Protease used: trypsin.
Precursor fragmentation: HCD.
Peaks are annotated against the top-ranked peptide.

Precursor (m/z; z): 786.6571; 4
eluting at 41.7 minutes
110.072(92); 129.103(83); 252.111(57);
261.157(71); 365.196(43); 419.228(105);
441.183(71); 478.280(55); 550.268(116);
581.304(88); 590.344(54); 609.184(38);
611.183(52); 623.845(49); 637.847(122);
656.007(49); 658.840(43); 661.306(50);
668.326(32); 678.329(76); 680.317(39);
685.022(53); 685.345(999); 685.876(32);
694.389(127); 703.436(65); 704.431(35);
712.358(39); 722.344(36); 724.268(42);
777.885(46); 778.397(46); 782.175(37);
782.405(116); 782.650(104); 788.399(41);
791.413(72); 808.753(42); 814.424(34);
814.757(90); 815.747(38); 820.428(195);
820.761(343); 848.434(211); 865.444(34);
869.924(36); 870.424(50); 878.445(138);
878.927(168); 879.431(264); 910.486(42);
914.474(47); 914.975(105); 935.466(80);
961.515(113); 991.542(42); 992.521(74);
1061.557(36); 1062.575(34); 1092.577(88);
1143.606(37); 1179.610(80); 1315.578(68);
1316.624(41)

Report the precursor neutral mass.
A neutral mass of 3142.599 Da follows from (m/z − 1.00728) × 4.

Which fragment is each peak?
[(110.072, "imm(H)"), (129.103, "y1-H2O"), (252.111, "NH internal"), (261.157, "y2"), (365.196, "NHI internal"), (419.228, "y4"), (441.183, "PPMD internal"), (478.280, "NHIL internal"), (550.268, "y5"), (581.304, "b9 2+"), (590.344, "PKNHI internal"), (637.847, "b10 2+"), (658.840, "y12 2+"), (661.306, "y6-NH3"), (668.326, "b5-NH3"), (678.329, "y6"), (685.345, "b5"), (685.876, "b11-NH3 2+"), (694.389, "b11 2+"), (782.405, "b6"), (791.413, "y7"), (820.428, "y22 3+"), (820.761, "y22 3+ isotope"), (865.444, "b22 3+"), (869.924, "y16-H2O 2+"), (870.424, "y16-H2O 2+ isotope"), (878.445, "y8"), (878.927, "y16 2+"), (879.431, "y16 2+ isotope"), (910.486, "b7"), (914.474, "b15 2+"), (935.466, "y17 2+"), (1092.577, "y10"), (1179.610, "y11")]

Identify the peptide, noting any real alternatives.
  RHLYDPKNHILPPMDHSTISLQMGTNK (confidence 99%)

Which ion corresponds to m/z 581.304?
The peak at m/z 581.304 is b9 2+: the first 9 residues (RHLYDPKNH), charge 2+.

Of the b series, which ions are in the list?
b5, b6, b7, b9, b10, b11, b15 and b22.

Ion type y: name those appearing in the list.
y2, y4, y5, y6, y7, y8, y10, y11, y12, y16, y17 and y22.

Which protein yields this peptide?
Calponin-2 (CNN2, Q99439), residues 188 to 214.